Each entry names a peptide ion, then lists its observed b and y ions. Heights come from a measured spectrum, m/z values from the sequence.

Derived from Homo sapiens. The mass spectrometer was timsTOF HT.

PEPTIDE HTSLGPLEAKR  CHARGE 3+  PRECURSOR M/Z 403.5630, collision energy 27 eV
326.146	586	b3
357.219	660	y6++
374.251	999	y3
439.230	467	b4
496.251	403	b5
503.294	596	y4
616.378	825	y5
713.430	376	y6
770.452	238	y7

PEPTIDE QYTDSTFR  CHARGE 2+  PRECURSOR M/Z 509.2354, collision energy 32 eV
322.187	565	y2
423.235	223	y3
510.267	999	y4
625.294	329	y5
726.342	743	y6
889.405	204	y7

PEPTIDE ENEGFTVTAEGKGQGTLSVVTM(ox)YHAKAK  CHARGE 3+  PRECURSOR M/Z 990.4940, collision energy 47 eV
430.157	651	b4
532.781	999	y9++
554.341	674	y5
678.273	651	b6
682.374	859	y12++
777.341	662	b7
864.440	383	y7
965.487	697	y8
1011.028	418	y19++
1064.556	604	y9
1097.070	534	y21++
1146.604	453	y22++
1163.624	407	y10
1197.128	651	y23++

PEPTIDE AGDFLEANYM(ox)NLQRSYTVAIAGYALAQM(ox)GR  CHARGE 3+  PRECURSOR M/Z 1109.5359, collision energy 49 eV
244.093	486	b3
379.176	416	y3
391.161	243	b4
504.245	270	b5
507.234	215	y4
578.271	361	y5
583.803	506	y11++
633.288	257	b6
691.356	347	y6
704.325	708	b7
762.393	270	y7
820.380	534	b14++
925.456	208	y8
982.477	500	y9
995.952	389	b17++
1045.486	999	b18++
1053.515	229	y10
1081.005	305	b19++
1128.467	270	b10
1137.547	361	b20++
1173.588	638	y21++
1237.636	333	y12
1336.704	451	y13
1412.181	389	y25++
1474.716	423	b27++
1483.652	229	b13

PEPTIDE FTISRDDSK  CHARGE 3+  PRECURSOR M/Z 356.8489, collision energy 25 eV
234.145	287	y2
249.123	450	b2
349.172	424	y3
354.170	927	y6++
461.235	758	y8++
464.199	600	y4
620.300	398	y5
707.332	999	y6
820.416	503	y7

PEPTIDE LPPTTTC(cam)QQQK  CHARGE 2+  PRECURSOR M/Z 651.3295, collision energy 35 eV
275.171	764	y2
792.367	520	y6
893.415	630	y7
994.462	403	y8
1091.515	999	y9

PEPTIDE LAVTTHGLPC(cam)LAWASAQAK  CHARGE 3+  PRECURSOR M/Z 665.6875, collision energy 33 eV
218.150	79	y2
284.197	79	b3
340.690	70	b7++
346.208	31	y3
381.201	91	y7++
385.245	131	b4
397.232	214	b8++
416.719	71	y8++
417.246	140	y4
445.758	120	b9++
473.261	95	y9++
486.292	29	b5
504.278	471	y5
525.774	61	b10++
553.277	31	y10++
575.315	999	y6
582.316	158	b11++
601.803	208	y11++
617.834	69	b12++
623.351	55	b6
658.345	48	y12++
680.373	145	b7
710.874	77	b13++
746.392	63	b14++
755.385	49	y14++
761.394	176	y7
789.909	55	b15++
793.457	498	b8
805.909	79	y15++
825.427	56	b16++
832.431	440	y8
856.433	117	y16++
890.509	34	b9
905.967	195	y17++
941.486	167	y18++
945.515	232	y9
1050.540	403	b10
1105.546	162	y10
1163.624	155	b11
1202.599	72	y11
1234.661	54	b12
1315.683	55	y12
1372.704	43	y13

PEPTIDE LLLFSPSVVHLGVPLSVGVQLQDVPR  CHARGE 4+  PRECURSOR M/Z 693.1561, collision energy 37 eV
340.259	999	b3
371.240	698	y3
614.326	430	y5
632.377	365	b12++
727.410	698	y6
855.468	419	y7
954.537	644	y8
1011.558	752	y9

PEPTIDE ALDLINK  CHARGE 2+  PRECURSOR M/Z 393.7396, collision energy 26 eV
261.156	279	y2
300.155	110	b3
374.240	237	y3
487.324	260	y4
602.351	999	y5
715.435	85	y6

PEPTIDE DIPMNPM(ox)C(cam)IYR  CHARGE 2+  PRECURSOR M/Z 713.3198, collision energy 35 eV
229.118	614	b2
326.171	549	b3
338.182	270	y2
451.266	270	y3
457.212	319	b4
611.297	753	y4
758.332	540	y5
855.385	975	y6
969.428	999	y7
1100.469	385	y8
1197.521	696	y9

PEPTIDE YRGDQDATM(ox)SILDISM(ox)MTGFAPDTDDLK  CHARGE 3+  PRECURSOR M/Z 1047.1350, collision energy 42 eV
320.172	526	b2
735.306	999	b6
772.834	622	y14++
798.372	868	b14++
803.378	333	y7
829.376	508	y15++
841.888	421	b15++
874.415	675	y8
886.890	789	y16++
980.926	596	b17++
999.974	552	y18++
1021.484	333	y9
1031.450	543	b18++
1043.490	762	y19++
1059.961	639	b19++
1078.505	272	y10
1141.458	289	b10
1179.553	342	y11
1254.542	324	b11
1544.661	412	y14

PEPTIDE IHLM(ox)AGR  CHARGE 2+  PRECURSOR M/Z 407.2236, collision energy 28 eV
232.140	57	y2
251.150	382	b2
303.178	187	y3
364.234	172	b3
450.213	353	y4
511.270	34	b4
563.297	999	y5
639.328	17	b6
700.356	97	y6

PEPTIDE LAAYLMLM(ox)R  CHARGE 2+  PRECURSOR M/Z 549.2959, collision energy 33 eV
256.166	828	b3
435.238	487	y3
566.279	471	y4
679.363	487	y5
842.426	487	y6
913.463	999	y7
984.501	284	y8

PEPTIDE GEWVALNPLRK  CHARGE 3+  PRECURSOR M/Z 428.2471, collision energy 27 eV
513.351	999	y4
627.394	525	y5
740.478	280	y6
811.515	422	y7
910.583	171	y8